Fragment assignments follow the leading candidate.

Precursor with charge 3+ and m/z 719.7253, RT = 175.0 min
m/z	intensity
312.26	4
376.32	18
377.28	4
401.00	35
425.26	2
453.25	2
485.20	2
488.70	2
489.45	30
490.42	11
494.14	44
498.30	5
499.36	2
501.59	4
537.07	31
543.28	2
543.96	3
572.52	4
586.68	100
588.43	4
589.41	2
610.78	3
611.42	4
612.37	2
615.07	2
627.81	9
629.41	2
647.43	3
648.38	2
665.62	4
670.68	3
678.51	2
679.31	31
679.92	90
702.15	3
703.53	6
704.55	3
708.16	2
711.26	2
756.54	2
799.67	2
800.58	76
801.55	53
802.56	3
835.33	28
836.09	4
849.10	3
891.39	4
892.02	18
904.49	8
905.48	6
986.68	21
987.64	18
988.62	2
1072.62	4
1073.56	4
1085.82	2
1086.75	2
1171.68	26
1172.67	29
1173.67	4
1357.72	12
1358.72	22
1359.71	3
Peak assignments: 376.32 [y1 +K(+229.16)]; 489.45 [y2 +I]; 588.43 [y3 +V]; 703.53 [y4 +D]; 800.58 [y5 +P]; 401.00 [y5^2+]; 986.68 [y6 +W]; 494.14 [y6^2+]; 1085.82 [y7 +V]; 627.81 [y9^2+ +PA]; 799.67 [y12^2+ +SPC(+57.02)]; 647.43 [b4]; 904.49 [b6 +PC(+57.02)]; 1072.62 [b8 +PA]; 537.07 [b8^2+]; 1171.68 [b9 +V]; 586.68 [b9^2+]; 1357.72 [b10 +W]; 679.31 [b10^2+]; 835.33 [b13^2+ +PDV]; 377.28 [y1 M+1]; 490.42 [y2 M+1]; 648.38 [b4 M+1]; 704.55 [y4 M+1]; 905.48 [b6 M+1]
Potential peptides: {"(+229.16)-LC(+57.02)GSPC(+57.02)PAVWPDVIK(+229.16)": "medium", "(+229.16)-IC(+57.02)GSPC(+57.02)PAVWPDVIK(+229.16)": "very low"}
Leucine and isoleucine cannot be told apart here.
Precursor neutral mass: 2156.154 Da

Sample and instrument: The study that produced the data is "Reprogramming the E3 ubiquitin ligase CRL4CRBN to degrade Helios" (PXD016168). Material from Homo sapiens was analysed. The enzyme used for digestion was trypsin. MS2 spectra: CID, acquired on Orbitrap Fusion Lumos. Expect fragment mass errors of up to 0.5 m/z.